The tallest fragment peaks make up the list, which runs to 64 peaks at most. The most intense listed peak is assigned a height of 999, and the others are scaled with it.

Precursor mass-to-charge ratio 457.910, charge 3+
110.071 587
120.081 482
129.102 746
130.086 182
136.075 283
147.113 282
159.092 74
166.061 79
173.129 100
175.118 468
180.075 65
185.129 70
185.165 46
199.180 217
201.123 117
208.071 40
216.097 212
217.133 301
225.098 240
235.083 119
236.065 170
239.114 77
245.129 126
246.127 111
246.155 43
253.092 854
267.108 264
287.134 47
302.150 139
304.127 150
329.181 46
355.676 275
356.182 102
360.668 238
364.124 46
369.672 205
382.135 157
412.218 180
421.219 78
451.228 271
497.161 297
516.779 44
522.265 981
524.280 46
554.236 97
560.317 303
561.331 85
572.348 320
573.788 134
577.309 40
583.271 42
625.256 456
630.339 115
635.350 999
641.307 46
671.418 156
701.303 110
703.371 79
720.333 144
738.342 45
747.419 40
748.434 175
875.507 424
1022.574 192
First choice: DHPFGFVARPTK
Confidence: very high
Alternative assignments: nothing close
Modified residues: none
Formula: C64H94N18O16
Monoisotopic mass: 1370.7095 Da
Residues the ladder does not order: D1-H2, A8-T11
Explained peaks: 253.09 [b2] | 129.10 [y1-H2O] | 110.07 [imm. H] | 120.08 [imm. F] | 875.51 [y8] | 572.35 [y5] | 560.32 [y10++] | 147.11 [y1] | 225.10 [a2] | 1022.57 [y9] | 130.09 [y1-NH3] | 671.42 [y6] | 302.15 [internal PFG] | 235.08 [b2-H2O] | 701.30 [b6] | 554.24 [b5]

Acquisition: Source organism: Nasonia vitripennis. Protease: trypsin. Mass spectrometer used: Q Exactive HF.